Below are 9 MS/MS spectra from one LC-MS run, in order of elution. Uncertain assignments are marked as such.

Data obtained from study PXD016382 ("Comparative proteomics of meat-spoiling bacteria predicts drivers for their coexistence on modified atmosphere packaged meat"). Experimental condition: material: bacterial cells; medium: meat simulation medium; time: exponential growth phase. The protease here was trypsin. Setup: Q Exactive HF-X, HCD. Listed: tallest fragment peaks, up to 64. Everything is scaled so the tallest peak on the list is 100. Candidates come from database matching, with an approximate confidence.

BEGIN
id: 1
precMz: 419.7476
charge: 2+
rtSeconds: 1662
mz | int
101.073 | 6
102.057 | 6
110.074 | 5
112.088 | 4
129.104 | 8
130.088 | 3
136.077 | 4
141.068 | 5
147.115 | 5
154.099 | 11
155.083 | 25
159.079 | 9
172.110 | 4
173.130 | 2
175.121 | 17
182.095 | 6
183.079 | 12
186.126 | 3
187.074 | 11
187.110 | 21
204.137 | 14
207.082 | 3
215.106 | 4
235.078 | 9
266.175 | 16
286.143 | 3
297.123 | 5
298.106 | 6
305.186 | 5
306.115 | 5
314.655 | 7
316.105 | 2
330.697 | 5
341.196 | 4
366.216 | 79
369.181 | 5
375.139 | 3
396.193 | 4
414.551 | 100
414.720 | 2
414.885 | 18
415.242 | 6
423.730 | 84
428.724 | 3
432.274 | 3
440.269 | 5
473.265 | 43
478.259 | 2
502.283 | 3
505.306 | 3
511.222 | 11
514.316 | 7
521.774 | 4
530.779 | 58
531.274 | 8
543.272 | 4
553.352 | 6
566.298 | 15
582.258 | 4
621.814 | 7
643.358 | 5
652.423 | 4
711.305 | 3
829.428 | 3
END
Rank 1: GEVIVHGK
Est. probability: 90%
Runners-up: none
Annotated peaks: y1 147.115 | y2 204.137 | y3 341.196 | y4 440.269 | y5 553.352 | y6 652.423 | b2 187.074 | b3 286.143 | y1-H2O 129.104 | y1-NH3 130.088 | y2-H2O 186.126 | y2-NH3 187.110 | a2 159.079 | immonium E 102.057 | immonium H 110.074

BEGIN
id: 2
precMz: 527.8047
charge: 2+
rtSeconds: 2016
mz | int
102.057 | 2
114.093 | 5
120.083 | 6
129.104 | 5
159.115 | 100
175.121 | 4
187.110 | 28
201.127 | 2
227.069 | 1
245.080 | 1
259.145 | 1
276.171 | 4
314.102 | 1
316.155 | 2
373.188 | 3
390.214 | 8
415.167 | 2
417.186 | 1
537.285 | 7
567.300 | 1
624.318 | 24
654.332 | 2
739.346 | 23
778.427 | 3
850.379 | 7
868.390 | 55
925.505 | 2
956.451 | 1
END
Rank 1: KFYQLQAR at M+1
Est. probability: 80%
Runners-up: none of these (prob. 20%)
Annotated peaks: y1 175.121 | y6 778.427 | y7 925.505 | b2 276.171 | b4 567.300 | b2-NH3 259.145 | immonium F 120.083

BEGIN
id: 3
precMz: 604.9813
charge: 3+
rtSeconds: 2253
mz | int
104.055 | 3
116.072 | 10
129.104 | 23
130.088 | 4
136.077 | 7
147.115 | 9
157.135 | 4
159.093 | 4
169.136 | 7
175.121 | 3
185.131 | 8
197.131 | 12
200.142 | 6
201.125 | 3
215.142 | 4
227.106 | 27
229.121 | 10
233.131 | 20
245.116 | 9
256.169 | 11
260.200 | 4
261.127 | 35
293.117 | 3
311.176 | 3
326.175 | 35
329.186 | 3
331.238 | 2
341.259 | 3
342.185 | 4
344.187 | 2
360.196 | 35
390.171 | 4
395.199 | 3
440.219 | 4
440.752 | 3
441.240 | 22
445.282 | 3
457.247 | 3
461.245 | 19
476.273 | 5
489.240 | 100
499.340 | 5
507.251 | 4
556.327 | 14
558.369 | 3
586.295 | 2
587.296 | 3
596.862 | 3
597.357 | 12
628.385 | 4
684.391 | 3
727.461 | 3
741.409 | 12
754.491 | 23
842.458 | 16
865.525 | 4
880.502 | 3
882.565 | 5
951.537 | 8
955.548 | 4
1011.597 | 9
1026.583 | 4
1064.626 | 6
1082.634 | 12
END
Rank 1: MGN[Deamidated]GKGAPEGWVEPVKR
Est. probability: 30%
Runners-up: none of these (prob. 70%)
Annotated peaks: y1 175.121 | y4 499.340 | y5 628.385 | y6 727.461 | immonium M 104.055 | immonium W 159.093

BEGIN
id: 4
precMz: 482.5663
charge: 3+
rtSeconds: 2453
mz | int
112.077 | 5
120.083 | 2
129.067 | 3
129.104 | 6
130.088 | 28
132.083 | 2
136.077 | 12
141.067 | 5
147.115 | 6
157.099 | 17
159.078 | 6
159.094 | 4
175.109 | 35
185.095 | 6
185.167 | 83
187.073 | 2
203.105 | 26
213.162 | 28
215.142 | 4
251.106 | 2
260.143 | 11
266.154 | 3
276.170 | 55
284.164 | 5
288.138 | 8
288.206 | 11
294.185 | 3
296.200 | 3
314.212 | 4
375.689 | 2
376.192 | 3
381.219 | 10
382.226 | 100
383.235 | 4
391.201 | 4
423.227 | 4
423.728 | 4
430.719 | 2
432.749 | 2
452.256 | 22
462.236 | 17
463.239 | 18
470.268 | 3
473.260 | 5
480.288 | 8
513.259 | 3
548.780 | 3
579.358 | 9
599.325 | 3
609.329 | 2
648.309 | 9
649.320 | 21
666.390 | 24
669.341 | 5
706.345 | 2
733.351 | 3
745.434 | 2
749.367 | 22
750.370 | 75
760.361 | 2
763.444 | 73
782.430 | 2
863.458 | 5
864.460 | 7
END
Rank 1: ADYAN[Deamidated]QLHEDLR
Est. probability: 55%
Runners-up: none of these (prob. 45%)
Annotated peaks: y2 288.206 | y5 669.341 | y6 782.430 | y8^2+ 513.259 | y9^2+ 548.780 | b2 187.073 | a2 159.078 | immonium Y 136.077

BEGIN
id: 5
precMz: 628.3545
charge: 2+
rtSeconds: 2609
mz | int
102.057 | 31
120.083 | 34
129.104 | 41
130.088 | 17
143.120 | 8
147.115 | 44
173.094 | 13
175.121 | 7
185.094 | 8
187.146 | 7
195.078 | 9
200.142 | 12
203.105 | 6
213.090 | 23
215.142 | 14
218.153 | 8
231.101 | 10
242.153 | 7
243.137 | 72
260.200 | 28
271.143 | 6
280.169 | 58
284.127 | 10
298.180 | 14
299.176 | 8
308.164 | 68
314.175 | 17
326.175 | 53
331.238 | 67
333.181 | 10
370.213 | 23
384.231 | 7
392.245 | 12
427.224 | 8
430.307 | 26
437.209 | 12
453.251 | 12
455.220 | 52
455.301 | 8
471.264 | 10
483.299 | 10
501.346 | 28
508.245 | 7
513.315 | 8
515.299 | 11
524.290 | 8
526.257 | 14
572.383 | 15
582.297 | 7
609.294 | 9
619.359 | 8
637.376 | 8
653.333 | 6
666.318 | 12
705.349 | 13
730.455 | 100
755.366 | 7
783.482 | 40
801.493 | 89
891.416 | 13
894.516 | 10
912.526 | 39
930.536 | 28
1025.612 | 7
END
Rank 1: ETLE[Dehydrated]ATGAAVALK
Est. probability: 55%
Runners-up: ET[Dehydrated]LEATGAAVALK (prob. 20%); E[Dehydrated]TLEATGAAVALK (prob. 10%); none of these (prob. 15%)
Annotated peaks (first sequence): y1 147.115 | y2 260.200 | y3 331.238 | y4 430.307 | y5 501.346 | y6 572.383 | y8 730.455 | y9 801.493 | y10 912.526 | y11 1025.612 | y11^2+ 513.315 | b2 231.101 | b4 455.220 | b5 526.257 | b8 755.366 | y1-H2O 129.104 | y1-NH3 130.088 | y9-H2O 783.482 | y9-H2O^2+ 392.245 | y10-H2O 894.516 | b2-H2O 213.090 | b3-H2O 326.175 | b4-H2O 437.209 | b5-H2O 508.245 | b6-H2O 609.294 | b7-H2O 666.318 | a1 102.057 | a2 203.105 | a4 427.224 | internal AT 173.094 | internal TL-CO 187.146 | internal TL 215.142 | internal AAV 242.153 | internal E[Dehydrated]AT 284.127 | internal GAAV 299.176

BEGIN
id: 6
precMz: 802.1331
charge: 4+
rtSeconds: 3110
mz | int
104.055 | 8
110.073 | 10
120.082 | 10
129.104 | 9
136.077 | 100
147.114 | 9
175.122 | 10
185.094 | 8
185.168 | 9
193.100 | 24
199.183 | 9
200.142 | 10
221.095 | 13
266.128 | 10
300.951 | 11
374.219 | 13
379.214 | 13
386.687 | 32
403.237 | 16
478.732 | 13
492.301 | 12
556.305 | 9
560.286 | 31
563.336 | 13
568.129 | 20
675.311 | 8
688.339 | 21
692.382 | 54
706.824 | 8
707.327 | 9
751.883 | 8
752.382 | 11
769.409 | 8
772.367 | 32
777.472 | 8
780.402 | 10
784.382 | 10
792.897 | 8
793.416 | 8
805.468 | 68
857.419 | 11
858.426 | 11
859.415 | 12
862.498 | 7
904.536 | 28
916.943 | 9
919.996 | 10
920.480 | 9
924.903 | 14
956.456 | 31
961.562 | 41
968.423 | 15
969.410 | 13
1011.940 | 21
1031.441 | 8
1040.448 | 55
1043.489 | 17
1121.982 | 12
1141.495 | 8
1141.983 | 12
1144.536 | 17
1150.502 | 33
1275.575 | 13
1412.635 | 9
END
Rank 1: GAHILAELVGYGSSSDAYHMTSPSPDGEGAAR at M+2
Est. probability: 99%
Runners-up: none
Annotated peaks: y1 175.122 | y4 374.219 | y6 560.286 | y7 675.311 | y8 772.367 | y8^2+ 386.687 | y10 956.456 | y10^2+ 478.732 | y11 1043.489 | y12 1144.536 | y13 1275.575 | y14 1412.635 | y14^2+ 706.824 | y18^2+ 924.903 | y19^2+ 968.423 | y20^2+ 1011.940 | y21^2+ 1040.448 | y22^2+ 1121.982 | y23^2+ 1150.502 | b3 266.128 | b4 379.214 | b5 492.301 | b6 563.336 | b7 692.382 | b8 805.468 | b8^2+ 403.237 | b9 904.536 | b10 961.562 | y21-H2O^2+ 1031.441 | y23-H2O^2+ 1141.495 | y23-NH3^2+ 1141.983 | a8 777.472 | internal SP 185.094 | internal GY-CO 193.100 | internal GY 221.095 | immonium M 104.055 | immonium H 110.073 | immonium Y 136.077 | y14^2+ iso1 707.327

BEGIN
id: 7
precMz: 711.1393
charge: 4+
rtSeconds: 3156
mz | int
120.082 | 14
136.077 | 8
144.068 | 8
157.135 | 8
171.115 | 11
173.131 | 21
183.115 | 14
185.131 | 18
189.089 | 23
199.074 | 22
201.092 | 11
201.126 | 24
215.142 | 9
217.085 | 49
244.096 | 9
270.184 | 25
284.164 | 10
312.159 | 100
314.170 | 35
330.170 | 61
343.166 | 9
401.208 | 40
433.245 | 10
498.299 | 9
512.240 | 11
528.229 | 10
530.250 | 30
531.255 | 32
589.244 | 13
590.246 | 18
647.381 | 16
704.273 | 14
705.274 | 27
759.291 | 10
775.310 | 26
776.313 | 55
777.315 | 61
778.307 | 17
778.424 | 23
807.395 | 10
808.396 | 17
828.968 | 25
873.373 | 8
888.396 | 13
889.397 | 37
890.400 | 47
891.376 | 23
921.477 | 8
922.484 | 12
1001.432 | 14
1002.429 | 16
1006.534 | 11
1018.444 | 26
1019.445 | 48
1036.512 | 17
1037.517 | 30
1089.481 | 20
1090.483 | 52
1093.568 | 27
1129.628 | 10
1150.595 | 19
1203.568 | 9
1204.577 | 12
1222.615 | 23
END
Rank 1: not identified

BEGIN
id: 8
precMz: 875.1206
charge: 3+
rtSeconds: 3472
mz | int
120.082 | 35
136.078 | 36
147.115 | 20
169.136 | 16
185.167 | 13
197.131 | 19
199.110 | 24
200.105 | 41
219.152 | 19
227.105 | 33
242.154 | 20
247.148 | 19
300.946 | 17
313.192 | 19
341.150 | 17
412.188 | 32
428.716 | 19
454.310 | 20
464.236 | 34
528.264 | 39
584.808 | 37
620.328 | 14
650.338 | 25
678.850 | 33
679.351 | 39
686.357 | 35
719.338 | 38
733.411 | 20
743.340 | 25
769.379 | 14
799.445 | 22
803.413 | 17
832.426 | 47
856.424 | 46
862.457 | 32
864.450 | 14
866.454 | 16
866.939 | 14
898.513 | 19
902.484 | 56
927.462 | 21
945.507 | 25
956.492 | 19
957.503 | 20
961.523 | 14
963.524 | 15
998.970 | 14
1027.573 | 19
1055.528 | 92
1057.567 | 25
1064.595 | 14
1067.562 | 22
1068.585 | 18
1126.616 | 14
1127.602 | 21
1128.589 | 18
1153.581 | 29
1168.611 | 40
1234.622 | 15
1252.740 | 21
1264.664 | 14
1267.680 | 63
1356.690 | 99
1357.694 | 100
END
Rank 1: DRNDELIAQLVPENAILAQNSN[Deamidated]GK
Est. probability: 55%
Runners-up: DRNDELIAQLVPENAILAQN[Deamidated]SNGK (prob. 30%); none of these (prob. 15%)
Annotated peaks (first sequence): y1 147.115 | y7 719.338 | y8 832.426 | y9 945.507 | y13 1356.690 | y13^2+ 678.850 | b6 743.340 | b7 856.424 | b7^2+ 428.716 | b8 927.462 | b8^2+ 464.236 | b9 1055.528 | b9^2+ 528.264 | b10 1168.611 | b10^2+ 584.808 | b11 1267.680 | internal IAQ 313.192 | internal PEN 341.150 | internal PENA 412.188 | y13^2+ iso1 679.351 | y13 iso1 1357.694

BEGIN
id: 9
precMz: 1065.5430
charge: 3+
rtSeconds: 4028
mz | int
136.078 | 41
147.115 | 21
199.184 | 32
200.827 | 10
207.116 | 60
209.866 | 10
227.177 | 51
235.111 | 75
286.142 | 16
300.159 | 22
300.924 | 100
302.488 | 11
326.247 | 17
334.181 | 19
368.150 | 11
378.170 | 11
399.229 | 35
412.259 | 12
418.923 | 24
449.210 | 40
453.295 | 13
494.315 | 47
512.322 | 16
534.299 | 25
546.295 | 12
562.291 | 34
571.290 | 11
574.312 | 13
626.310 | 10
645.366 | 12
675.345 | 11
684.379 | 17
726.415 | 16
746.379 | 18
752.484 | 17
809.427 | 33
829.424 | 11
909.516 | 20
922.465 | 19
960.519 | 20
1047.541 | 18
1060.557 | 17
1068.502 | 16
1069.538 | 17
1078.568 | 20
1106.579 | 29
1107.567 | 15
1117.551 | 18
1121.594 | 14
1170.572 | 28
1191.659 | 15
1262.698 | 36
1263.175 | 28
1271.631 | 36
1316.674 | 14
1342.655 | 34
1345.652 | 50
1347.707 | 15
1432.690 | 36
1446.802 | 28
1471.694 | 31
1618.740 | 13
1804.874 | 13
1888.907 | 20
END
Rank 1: AYVDIVDALVFVGGQDVSPEYFGEEPHLK at M+1
Est. probability: 90%
Runners-up: none
Annotated peaks: y1 147.115 | y4 494.315 | y7 809.427 | y11 1345.652 | y12 1432.690 | y17 1888.907 | y20^2+ 1117.551 | y24^2+ 1316.674 | b2 235.111 | b3 334.181 | b4 449.210 | b5 562.291 | b9 960.519 | b8-H2O 829.424 | a2 207.116 | a5 534.299 | internal VDA 286.142 | internal DAL 300.159 | internal YVD 378.170 | internal IVDA 399.229 | immonium Y 136.078